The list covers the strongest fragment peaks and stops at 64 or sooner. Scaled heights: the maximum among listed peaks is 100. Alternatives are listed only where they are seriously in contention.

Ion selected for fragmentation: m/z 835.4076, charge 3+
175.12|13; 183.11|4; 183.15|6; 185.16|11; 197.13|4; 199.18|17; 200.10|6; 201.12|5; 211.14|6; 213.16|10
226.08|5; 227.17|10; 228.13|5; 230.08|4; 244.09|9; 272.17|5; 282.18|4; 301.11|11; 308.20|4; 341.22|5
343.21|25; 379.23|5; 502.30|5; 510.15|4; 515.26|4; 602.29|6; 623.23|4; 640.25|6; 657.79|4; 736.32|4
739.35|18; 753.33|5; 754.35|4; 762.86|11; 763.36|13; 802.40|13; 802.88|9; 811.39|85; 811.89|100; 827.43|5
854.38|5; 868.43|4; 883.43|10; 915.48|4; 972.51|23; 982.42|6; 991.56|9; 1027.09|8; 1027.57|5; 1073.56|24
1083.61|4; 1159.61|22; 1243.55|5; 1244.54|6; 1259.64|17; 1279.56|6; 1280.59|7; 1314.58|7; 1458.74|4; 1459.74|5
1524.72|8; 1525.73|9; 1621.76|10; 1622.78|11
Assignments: 175.12 y1, 272.17 y2, 343.21 y3, 515.26 y5, 602.29 y6, 739.35 y7, 854.38 y8, 982.42 y9, 1243.55 y11, 1314.58 y12, 657.79 y12²⁺, 1524.72 y14, 762.86 y14²⁺, 1621.76 y15, 811.39 y15²⁺, 227.17 b2, 341.22 b3, 754.35 y14-NH3²⁺, 802.88 y15-NH3²⁺, 753.33 b7-NH3, 199.18 a2, 244.09 int GDA, 282.18 int ALP, 301.11 int NDA, 308.20 int LPP, 379.23 int ALPP, 763.36 y14²⁺ iso1, 811.89 y15²⁺ iso1, 1244.54 y11 iso1, 1525.73 y14 iso1
Ranking: {"LLNENDALPPLANFQDHSGDAPR": 0.99}
PTMs: none; Mass error: -3.3 ppm; Share of listed intensity explained: 61%

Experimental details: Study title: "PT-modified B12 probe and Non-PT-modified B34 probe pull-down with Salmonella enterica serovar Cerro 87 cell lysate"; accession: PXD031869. Source species: Salmonella enterica subsp. enterica serovar Cerro. Experimental condition: strain: Cerro 87; material: cell lysate pull-down; medium: LB; treatment: PT-modified DNA probe B12 pull-down. Proteolysis: trypsin. The instrument in this experiment was Q Exactive.